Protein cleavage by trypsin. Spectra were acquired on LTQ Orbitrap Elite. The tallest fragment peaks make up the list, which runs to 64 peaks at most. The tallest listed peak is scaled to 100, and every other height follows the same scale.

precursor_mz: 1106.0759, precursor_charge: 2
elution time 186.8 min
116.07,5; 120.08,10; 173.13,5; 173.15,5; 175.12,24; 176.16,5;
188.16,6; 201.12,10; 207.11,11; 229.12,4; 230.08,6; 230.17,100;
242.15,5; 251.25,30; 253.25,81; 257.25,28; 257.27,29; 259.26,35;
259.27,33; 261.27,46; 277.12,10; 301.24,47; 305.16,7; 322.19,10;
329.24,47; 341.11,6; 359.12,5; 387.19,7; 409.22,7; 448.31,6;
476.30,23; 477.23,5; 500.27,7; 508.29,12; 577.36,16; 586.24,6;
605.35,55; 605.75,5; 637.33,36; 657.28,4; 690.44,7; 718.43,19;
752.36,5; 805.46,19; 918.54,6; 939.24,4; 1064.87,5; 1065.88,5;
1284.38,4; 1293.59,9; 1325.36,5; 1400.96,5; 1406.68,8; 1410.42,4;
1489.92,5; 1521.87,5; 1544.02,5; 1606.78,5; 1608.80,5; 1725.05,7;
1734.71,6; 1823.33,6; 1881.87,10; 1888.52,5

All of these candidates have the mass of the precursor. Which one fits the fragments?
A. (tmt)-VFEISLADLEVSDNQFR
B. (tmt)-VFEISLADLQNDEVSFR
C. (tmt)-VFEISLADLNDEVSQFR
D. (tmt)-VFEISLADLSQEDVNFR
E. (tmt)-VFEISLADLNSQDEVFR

(tmt)-VFEISLADLQNDEVSFR, labeled B. Counting the matched b and y ions gives 11 for A, 15 for B, 11 for C, 11 for D and 11 for E.

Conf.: 99%
Fragment ions: whole tag (230.17); b3 (605.35); b1 (329.24); a1 (301.24); y5 (637.33); y1 (175.12); b2 (476.30); b5 (805.46); b4 (718.43); a3 (577.36); y4 (508.29); y2 (322.19); immonium F (120.08); y11 (1293.59); y12 (1406.68); y2-NH3 (305.16); a4 (690.44); int(SLAD) (387.19); y3 (409.22); b6 (918.54); a2 (448.31); int(NDE-H2O) (341.11); int(NDE) (359.12); y14 (1606.78); int(FEIS) (477.23); y6 (752.36)